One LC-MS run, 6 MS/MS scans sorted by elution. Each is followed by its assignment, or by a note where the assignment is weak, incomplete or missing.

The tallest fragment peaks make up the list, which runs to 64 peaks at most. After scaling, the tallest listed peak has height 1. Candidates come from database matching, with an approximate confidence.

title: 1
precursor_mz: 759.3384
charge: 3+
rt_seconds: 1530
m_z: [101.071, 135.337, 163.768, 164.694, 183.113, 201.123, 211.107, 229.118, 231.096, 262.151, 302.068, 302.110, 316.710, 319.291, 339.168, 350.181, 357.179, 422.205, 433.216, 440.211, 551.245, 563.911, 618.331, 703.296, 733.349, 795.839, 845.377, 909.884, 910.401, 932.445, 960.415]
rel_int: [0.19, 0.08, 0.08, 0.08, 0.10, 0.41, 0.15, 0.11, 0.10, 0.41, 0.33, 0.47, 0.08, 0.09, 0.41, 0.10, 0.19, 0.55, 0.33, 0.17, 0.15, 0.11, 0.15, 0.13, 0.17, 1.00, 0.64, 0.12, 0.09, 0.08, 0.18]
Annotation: 262.151: y2 +SR, 433.216: y4 +GN, 618.331: y6 +GK, 733.349: y7 +D, 932.445: y9 +AQ, 703.296: y13²⁺, 795.839: y15²⁺ +GQ, 845.377: y16²⁺ +V, 909.884: y17²⁺ +E, 960.415: y18²⁺ +T, 229.118: b2 +EV, 357.179: b3 +Q, 422.205: y8-H2O²⁺, 211.107: b2-H2O, 339.168: b3-H2O, 440.211: b4-H2O, 201.123: a2, 231.096: int. TE, 101.071: Imm-Q
Matches:
1. EVQTEVGQNDEN(+0.98)AQDGKGNSR (45%)
2. EVQTEVGQN(+0.98)DENAQDGKGNSR (45%)

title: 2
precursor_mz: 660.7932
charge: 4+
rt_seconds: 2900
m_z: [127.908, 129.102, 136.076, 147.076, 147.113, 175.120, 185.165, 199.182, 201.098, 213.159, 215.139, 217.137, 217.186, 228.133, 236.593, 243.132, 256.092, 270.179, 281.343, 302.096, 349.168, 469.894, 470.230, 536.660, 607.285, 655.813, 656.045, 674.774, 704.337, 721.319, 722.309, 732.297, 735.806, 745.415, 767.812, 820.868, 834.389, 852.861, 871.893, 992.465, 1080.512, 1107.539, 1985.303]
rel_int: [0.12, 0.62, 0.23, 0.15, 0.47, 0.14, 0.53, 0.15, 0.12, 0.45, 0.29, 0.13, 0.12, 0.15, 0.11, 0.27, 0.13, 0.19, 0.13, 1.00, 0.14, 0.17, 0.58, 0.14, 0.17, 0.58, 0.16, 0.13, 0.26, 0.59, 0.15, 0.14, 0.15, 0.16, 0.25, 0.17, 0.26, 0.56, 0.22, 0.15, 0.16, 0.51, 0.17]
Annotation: 147.113: y1 +K, 349.168: y3 +SD, 674.774: y12²⁺, 732.297: y13²⁺ +D, 767.812: y14²⁺ +A, 852.861: y16²⁺ +GL, 721.319: b6, 834.389: b7 +L, 992.465: b9 +TG, 129.102: y1-H2O, 735.806: y14-CH4SO²⁺, 820.868: y16-CH4SO²⁺, 656.045: precursor-H2O⁴⁺
Matches:
1. KFESDNLTGLADNEGKDDM(+15.99)GHSDK with an M+1 precursor (90%)
Theoretical neutral mass: 2638.1453 Da; Share of listed intensity explained: 33%

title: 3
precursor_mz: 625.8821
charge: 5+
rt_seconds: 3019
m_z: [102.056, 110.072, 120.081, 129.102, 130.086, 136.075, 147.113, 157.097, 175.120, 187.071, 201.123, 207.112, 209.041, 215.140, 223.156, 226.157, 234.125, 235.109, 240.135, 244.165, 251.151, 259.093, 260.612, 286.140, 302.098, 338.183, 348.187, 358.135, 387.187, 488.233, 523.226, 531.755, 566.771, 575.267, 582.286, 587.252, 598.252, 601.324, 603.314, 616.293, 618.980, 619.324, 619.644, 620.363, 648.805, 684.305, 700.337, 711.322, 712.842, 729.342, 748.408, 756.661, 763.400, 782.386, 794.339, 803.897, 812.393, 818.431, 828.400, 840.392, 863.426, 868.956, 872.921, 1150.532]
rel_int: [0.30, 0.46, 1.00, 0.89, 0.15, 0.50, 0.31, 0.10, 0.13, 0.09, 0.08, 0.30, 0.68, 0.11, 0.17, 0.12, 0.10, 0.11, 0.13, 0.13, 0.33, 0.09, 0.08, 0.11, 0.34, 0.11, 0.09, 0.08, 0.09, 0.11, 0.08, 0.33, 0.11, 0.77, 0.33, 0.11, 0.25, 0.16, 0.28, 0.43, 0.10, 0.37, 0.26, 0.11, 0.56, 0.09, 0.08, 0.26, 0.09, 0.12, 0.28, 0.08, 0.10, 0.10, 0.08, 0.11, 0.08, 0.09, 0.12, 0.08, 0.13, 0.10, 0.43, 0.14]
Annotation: 147.113: y1 +K, 348.187: y3 +SN, 700.337: y6 +QHS, 828.400: y7 +Q, 488.233: y8²⁺ +F, 531.755: y9²⁺ +S, 575.267: y10²⁺ +S, 648.805: y11²⁺ +F, 712.842: y13²⁺ +GA, 756.661: y21³⁺, 387.187: b3 +EKE, 729.342: b7, 587.252: b11²⁺, 794.339: b15²⁺, 129.102: y1-H2O, 130.086: y1-NH3, 240.135: b2-H2O, 598.252: b6-H2O, 711.322: b7-H2O, 102.056: a1, 286.140: int. N(+0.98)GI, 302.098: int. EGN(+0.98), 358.135: int. DNGA, 110.072: Imm-H, 120.081: Imm-F
Matches:
1. EKEGN(+0.98)GIEEADKNGDNGAFSSFQQHSSNK (90%)
Theoretical neutral mass: 3124.3606 Da; Share of listed intensity explained: 49%

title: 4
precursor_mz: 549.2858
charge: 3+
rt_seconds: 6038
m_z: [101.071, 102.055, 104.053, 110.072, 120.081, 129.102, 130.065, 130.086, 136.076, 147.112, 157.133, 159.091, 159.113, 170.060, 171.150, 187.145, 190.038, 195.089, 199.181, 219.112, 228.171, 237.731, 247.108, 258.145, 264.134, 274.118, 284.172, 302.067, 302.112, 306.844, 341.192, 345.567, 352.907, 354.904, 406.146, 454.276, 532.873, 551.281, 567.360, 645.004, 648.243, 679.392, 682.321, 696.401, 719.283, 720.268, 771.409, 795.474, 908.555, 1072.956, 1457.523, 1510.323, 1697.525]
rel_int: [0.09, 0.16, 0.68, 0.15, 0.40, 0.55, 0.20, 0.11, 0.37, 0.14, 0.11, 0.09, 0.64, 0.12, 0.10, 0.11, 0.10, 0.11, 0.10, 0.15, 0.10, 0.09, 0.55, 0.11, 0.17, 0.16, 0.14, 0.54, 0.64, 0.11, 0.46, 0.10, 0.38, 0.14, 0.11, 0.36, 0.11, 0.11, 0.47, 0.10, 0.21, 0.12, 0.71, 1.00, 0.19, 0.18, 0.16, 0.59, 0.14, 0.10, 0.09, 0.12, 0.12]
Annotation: 147.112: y1 +K, 284.172: y2 +H, 341.192: y3 +G, 454.276: y4 +L, 567.360: y5 +L, 696.401: y6 +E, 795.474: y7 +V, 908.555: y8 +L, 129.102: y1-H2O, 130.086: y1-NH3, 274.118: b2-H2O, 406.146: b3-NH3, 648.243: b5-H2O, 719.283: b6-H2O, 720.268: b6-NH3, 101.071: a1, 264.134: a2, 195.089: int. GH, 102.055: Imm-E, 104.053: Imm-M, 110.072: Imm-H, 136.076: Imm-Y
Matches:
1. QYMQDALVELLGHK with an M+1 precursor (99%)
Theoretical neutral mass: 1643.8341 Da; Share of listed intensity explained: 50%

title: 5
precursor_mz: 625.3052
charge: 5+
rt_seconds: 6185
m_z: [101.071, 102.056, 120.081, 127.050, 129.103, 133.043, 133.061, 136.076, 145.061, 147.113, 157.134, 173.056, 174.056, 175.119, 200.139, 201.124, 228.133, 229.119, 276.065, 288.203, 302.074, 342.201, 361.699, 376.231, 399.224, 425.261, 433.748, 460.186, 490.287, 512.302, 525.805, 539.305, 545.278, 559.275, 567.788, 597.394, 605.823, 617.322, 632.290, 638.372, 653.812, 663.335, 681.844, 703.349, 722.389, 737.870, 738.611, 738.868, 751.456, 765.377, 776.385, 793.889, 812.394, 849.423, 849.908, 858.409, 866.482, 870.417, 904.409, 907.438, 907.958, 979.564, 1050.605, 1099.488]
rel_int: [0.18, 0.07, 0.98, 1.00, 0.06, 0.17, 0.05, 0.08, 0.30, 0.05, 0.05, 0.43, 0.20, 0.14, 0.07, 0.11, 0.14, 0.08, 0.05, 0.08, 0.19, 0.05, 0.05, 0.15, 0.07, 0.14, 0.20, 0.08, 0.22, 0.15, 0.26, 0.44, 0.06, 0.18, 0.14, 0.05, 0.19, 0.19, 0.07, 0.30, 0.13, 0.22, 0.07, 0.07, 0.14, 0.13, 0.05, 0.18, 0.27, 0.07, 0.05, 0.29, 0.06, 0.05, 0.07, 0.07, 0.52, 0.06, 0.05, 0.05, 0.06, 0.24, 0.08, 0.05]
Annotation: 175.119: y1 +R, 288.203: y2 +I, 425.261: y3 +H, 539.305: y4 +N, 638.372: y5 +V, 751.456: y6 +L, 376.231: y6²⁺, 866.482: y7 +D, 433.748: y7²⁺, 979.564: y8 +L, 490.287: y8²⁺, 1050.605: y9 +A, 525.805: y9²⁺, 605.823: y10²⁺ +C(+57.02), 663.335: y11²⁺ +D, 765.377: y13²⁺ +GF, 793.889: y14²⁺ +G, 858.409: y15²⁺ +E, 173.056: b2 +GD, 653.812: b12²⁺, 703.349: b13²⁺ +V, 145.061: a2, 200.139: int. VQ-CO, 201.124: int. VE-CO, 228.133: int. VQ, 229.119: int. VE, 276.065: int. DC(+57.02), 342.201: int. LDL, 460.186: int. DC(+57.02)AL, 101.071: Imm-Q, 102.056: Imm-E, 120.081: Imm-F, 133.043: Imm-C(cam)
Matches:
1. GDPPHGQDKFVQVEGGFDC(+57.02)ALDLVNHIR with an M+2 precursor (99%)
Theoretical neutral mass: 3119.4883 Da; Share of listed intensity explained: 65%

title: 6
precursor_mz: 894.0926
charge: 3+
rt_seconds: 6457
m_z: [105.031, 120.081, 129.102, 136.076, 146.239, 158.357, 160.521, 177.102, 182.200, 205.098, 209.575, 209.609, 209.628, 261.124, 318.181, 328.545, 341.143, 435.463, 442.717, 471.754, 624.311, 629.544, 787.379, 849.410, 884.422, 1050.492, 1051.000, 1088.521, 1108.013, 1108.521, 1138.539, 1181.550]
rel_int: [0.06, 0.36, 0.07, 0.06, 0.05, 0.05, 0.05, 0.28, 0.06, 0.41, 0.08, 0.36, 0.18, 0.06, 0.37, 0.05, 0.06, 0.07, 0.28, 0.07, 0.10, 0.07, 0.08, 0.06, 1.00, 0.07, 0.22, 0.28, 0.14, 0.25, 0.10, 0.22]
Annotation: 624.311: y6, 787.379: y7 +Y, 884.422: y8 +P, 442.717: y8²⁺, 1088.521: y10 +GF, 849.410: y15²⁺, 1050.492: y18²⁺ +C(+57.02)IE, 1108.013: y19²⁺ +D, 1181.550: y20²⁺ +F, 205.098: b2 +GF, 318.181: b3 +L, 1138.539: b9, 177.102: a2, 261.124: int. PY, 120.081: Imm-F, 136.076: Imm-Y, 1051.000: y18²⁺ M+1, 1108.521: y19²⁺ M+1
Matches:
1. GFLFDC(+57.02)IERPNELGFPYSAGSFR with an M+1 precursor (90%)
Theoretical neutral mass: 2678.2588 Da; Share of listed intensity explained: 77%

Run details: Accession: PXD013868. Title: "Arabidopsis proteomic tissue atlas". The sample under study is from Arabidopsis thaliana. For digestion, trypsin was used. Peptides were fragmented with HCD and the spectra were recorded on Q Exactive HF.